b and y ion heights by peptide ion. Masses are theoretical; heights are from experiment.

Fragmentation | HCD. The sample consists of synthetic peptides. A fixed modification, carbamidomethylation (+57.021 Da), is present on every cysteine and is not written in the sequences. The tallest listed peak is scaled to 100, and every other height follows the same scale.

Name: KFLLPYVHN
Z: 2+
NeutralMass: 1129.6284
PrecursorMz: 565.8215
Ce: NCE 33
mz: [133.0608,270.1197,276.1707,315.1557,369.1881,389.2547,499.7947,502.3388,532.2514,599.3915,629.3042,742.3882,762.4549,855.4723,861.5233,1002.5407]
i: [12.7,91.9,16.4,1.8,22.1,19.1,9.9,26.6,4.9,1.5,100.0,25.3,6.0,21.5,20.4,13.7]
assignment: ["y1","y2","b2","y5^2+","y3","b3","b8^2+","b4","y4","b5","y5","y6","b6","y7","b7","y8"]

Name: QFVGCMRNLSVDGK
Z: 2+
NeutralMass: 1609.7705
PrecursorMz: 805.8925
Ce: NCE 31
mz: [147.1128,204.1343,276.1343,319.1612,375.2027,418.2296,432.2242,505.2617,618.7948,668.3290,704.3290,732.8398,741.8632,1106.5234,1193.5554,1236.5824,1292.6238,1335.6508,1407.6508,1482.7192]
i: [18.9,100.0,34.0,66.0,16.9,16.0,12.4,21.6,6.7,24.6,5.7,15.1,20.6,14.8,13.9,45.3,21.8,35.3,48.2,4.2]
assignment: ["y1","y2","b2","y3","b3","y4","b4","y5","y11^2+","y12^2+","b12^2+","b13^2+","y13^2+","b9","b10","y11","b11","y12","b12","y13"]

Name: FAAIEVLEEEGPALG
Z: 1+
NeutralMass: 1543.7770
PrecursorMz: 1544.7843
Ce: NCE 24
mz: [290.1499,357.2133,403.2340,414.2347,532.2766,543.2773,631.3450,672.3199,744.4291,801.3625,873.4716,914.4465,1002.5142,1013.5150,1131.5569,1142.5576,1188.5782,1255.6416,1285.6311,1326.6787,1356.6682,1469.7522]
i: [0.7,4.0,2.6,3.6,8.3,3.2,34.4,9.0,33.6,10.3,47.1,12.2,62.6,4.6,93.9,4.5,100.0,1.3,5.6,1.2,59.5,64.3]
assignment: ["b3","y4","b4","y5","b5","y6","b6","y7","b7","y8","b8","y9","b9","y10","b10","y11","b11","y12","b12","y13","b13","b14"]

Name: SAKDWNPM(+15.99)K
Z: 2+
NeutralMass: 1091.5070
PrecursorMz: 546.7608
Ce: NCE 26
mz: [147.1128,159.0764,287.1714,294.1482,391.2010,400.1903,402.1983,467.7262,503.2448,505.2439,588.2776,691.3232,702.3206,806.3502,934.4451,946.4088]
i: [15.5,10.2,5.6,4.3,55.0,5.0,27.6,100.0,20.1,14.3,11.9,29.4,30.7,62.8,20.2,11.0]
assignment: ["y1","b2","b3","y2","y3","b7^2+","b4","y7^2+","y8^2+","y4","b5","y5","b6","y6","y7","b8"]